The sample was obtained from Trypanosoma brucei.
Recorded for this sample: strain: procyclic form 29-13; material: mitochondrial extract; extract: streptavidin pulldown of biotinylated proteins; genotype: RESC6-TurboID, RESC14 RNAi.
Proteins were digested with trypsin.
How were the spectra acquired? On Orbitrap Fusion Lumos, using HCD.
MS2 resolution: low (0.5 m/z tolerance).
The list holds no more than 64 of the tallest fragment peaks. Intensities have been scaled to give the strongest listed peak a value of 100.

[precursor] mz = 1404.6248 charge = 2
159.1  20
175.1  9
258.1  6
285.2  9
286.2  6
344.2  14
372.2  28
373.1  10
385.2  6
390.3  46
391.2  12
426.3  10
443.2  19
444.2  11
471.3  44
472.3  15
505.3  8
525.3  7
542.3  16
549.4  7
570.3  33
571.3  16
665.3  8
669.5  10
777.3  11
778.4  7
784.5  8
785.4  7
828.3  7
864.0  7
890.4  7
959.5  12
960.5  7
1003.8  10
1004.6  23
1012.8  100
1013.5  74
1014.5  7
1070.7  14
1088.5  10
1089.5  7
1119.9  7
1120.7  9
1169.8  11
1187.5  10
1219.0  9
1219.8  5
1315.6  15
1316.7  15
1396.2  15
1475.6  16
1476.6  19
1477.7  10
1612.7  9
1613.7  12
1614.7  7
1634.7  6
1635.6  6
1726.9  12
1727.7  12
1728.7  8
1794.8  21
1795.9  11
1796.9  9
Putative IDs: {"GGAWVVVDPSIN(+0.98)HC(+57.02)GAVEMYC(+57.02)DGSAR": 0.50, "GGAWVVVDPSINHC(+57.02)GAVEMYC(+57.02)DGSAR with an M+1 precursor": 0.25}
The 1 Da shift has two readings: isotope or deamidation.
Observed mass: 2807.235 Da
Peak annotations (first sequence):
159.1: imm(W)
175.1: y1+
344.2: a4+
372.2: b4+
373.1: b4+ isotope
390.3: y4+
391.2: y4+ isotope
443.2: a5+
471.3: b5+
472.3: b5+ isotope
505.3: y5+
542.3: a6+
570.3: b6+
571.3: b6+ isotope
665.3: y6+
669.5: b7+
784.5: b8+
828.3: y7+
959.5: y8+
960.5: y8+ isotope
1012.8: y18++
1070.7: y19++
1088.5: y9+
1089.5: y9+ isotope
1169.8: y21++
1187.5: y10+
1219.0: y22++
1315.6: y12+
1475.6: y13+
1612.7: y14+
1727.7: y15+
1728.7: y15+ isotope